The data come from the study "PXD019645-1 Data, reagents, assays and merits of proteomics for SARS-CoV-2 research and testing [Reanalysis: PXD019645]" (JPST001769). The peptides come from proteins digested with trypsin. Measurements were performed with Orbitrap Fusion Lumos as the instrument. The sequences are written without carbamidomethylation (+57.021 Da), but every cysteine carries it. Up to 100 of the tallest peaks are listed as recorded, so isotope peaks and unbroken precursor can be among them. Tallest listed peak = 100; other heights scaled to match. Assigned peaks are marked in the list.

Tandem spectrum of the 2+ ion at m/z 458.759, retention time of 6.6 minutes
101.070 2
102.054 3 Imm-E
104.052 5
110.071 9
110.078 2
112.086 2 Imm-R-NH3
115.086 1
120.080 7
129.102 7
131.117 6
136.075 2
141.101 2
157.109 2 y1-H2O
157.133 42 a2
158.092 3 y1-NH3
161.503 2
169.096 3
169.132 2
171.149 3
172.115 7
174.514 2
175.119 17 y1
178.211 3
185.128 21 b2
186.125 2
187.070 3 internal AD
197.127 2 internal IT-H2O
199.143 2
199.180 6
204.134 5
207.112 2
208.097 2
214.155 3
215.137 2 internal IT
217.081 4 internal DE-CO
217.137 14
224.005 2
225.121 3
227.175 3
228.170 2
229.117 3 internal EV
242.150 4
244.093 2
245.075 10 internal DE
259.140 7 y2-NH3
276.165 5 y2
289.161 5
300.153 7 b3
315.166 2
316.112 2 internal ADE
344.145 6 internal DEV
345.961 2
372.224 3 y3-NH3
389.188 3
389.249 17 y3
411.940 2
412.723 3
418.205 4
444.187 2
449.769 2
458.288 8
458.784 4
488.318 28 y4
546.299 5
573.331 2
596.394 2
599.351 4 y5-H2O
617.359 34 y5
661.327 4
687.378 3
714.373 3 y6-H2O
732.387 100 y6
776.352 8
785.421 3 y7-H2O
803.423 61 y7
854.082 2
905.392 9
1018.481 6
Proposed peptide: LADEVITR (very high, 99%)
Formula: C39H69N11O14
Calculated monoisotopic mass: 915.5025 Da
Explained intensity: 67%
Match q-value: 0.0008
Order not fixed by the main ion series: none